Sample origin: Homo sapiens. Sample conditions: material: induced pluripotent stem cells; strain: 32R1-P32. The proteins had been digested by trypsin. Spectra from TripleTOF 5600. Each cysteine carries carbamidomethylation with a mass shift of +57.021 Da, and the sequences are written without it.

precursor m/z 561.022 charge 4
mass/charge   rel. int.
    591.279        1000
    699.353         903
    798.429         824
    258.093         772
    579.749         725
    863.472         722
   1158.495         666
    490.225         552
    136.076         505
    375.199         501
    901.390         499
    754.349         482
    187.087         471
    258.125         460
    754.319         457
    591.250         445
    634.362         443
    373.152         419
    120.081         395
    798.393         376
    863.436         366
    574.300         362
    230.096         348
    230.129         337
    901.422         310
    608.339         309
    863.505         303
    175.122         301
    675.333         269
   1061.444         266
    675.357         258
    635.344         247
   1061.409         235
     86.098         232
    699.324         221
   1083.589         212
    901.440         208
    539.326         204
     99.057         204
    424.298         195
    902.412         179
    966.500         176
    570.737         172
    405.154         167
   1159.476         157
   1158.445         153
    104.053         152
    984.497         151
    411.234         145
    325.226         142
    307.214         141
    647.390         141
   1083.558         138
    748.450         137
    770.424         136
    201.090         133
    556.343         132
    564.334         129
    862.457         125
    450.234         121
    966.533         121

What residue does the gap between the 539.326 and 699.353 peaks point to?
Observed difference: 160.027. Matching residue: cysteine (C) with carbamidomethylation. Residue mass: 160.031.

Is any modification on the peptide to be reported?
No.

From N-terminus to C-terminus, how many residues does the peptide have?
The peptide is 19 residues long.

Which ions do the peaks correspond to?
120.081 (imm F), 136.076 (imm Y), 175.122 (y1), 201.090 (internal AE), 230.096 (internal PC-CO), 258.093 (internal PC), 307.214 (b3-H2O), 325.226 (b3), 375.199 (y3), 424.298 (b4), 490.225 (y4), 539.326 (b5), 570.737 (y9-H2O(2+)), 579.749 (y9(2+)), 591.279 (y5), 699.353 (b6), 754.349 (y6), 770.424 (a7), 798.429 (b7), 901.390 (y7), 966.500 (b9-H2O), 1061.444 (y8), 1083.589 (b10), 1158.495 (y9)

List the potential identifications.
KPVVDCVVSVPCFYTDAER
Est. probability: 99%

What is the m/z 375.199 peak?
You are looking at y3 at m/z 375.199, which corresponds to the last 3 residues (AER), charge 1+.

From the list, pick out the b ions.
b3, b4, b5, b6, b7 and b10.

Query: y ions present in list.
y1, y3, y4, y5, y6, y7, y8 and y9.